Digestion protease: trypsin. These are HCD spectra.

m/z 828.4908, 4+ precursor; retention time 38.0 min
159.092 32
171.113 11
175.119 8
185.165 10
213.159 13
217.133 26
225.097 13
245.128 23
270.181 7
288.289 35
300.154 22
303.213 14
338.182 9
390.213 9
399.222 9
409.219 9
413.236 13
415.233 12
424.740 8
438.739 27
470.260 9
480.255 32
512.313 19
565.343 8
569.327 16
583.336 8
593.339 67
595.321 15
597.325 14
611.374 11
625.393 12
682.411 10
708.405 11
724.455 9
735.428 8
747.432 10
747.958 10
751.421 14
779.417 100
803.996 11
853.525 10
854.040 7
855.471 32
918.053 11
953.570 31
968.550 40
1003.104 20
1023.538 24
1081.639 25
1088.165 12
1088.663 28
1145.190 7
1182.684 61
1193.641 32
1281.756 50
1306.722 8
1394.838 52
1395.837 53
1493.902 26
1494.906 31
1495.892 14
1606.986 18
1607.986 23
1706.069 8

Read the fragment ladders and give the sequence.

The precursor is at m/z 828.4908, its charge is 4+, and its neutral mass is 3309.934 Da.

From a start of water plus a proton (19.018), the y ions read from the C-terminal end:
y1 175.119: +156.101 = R
y2 303.213: +128.094 = K
y4 595.321: +292.108 = maybe E + Y; order not shown
y5 708.405: +113.084 = L/I
y6 855.471: +147.066 = F
y7 968.550: +113.079 = L/I
y8 1081.639: +113.089 = L/I
y9 1182.684: +101.045 = T
y10 1281.756: +99.072 = V
y11 1394.838: +113.082 = L/I
y12 1493.902: +99.064 = V
y13 1606.986: +113.084 = L/I
y14 1706.069: +99.083 = V
MH+ minus the last y ion: 1604.87 = residues not identified by this step

b-ion ladder, read starting at the N-terminus, from a single proton (1.007):
b2 225.097: +224.090 = maybe H + S; order not shown
b3 338.182: +113.085 = L/I
b4 409.219: +71.037 = A
b5 480.255: +71.036 = A
b6 593.339: +113.084 = L/I
b7 779.417: +186.078 = W
b9 1023.538: +244.121 = maybe F + P, or L/I + M; order not shown
b11 1193.641: +170.103 = maybe A + V, or G + L/I; order not shown
b12 1306.722: +113.081 = L/I

Joining the ladders at b 1306.722 and y 1706.069: 299.16 = maybe L/I + W; order not shown

Partial sequence: [224.090 Da]LAALW[244.121 Da][170.103 Da]L[299.16 Da]VLVLVTLLFL[292.108 Da]KR. L stands for leucine or isoleucine, which have the same mass.

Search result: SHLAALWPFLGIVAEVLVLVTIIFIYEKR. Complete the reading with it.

224.090 = SH (calculated 224.091)
244.121 = PF (calculated 244.121)
170.103 = LG (calculated 170.106)
299.16 = VAE (calculated 299.148)
292.108 = YE (calculated 292.106)
Its calculated mass is 3309.926 Da, and the precursor gives 3309.934.

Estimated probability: 99%
Peak assignments:
779.417  b7
593.339  b6
1182.684  y9
1395.837  y11 iso1
1394.838  y11
1281.756  y10
968.550  y7
159.092  immonium W
855.471  y6
480.255  b5
1193.641  b11
1494.906  y12 iso1
953.570  y16++
1088.663  y19++ iso1
438.739  b8++
217.133  int(PF-CO)
1493.902  y12
1081.639  y8
1023.538  b9
245.128  int(PF)
1607.986  y13 iso1
300.154  int(VAE)
1003.104  y17++
1606.986  y13
595.321  y4
751.421  a7
303.213  y2
597.325  b11++
213.159  int(IV)
225.097  b2
413.236  int(IVAE)
415.233  y3-NH3
1088.165  y19++
171.113  int(LG)
708.405  y5
803.996  y13++
918.053  y15++
185.165  int(IV-CO)
853.525  y14++
390.213  b7++
409.219  b4
338.182  b3
399.222  int(VAEV)
175.119  y1
1306.722  b12
1706.069  y14
565.343  a6
583.336  y9-NH3++
270.181  int(GIV)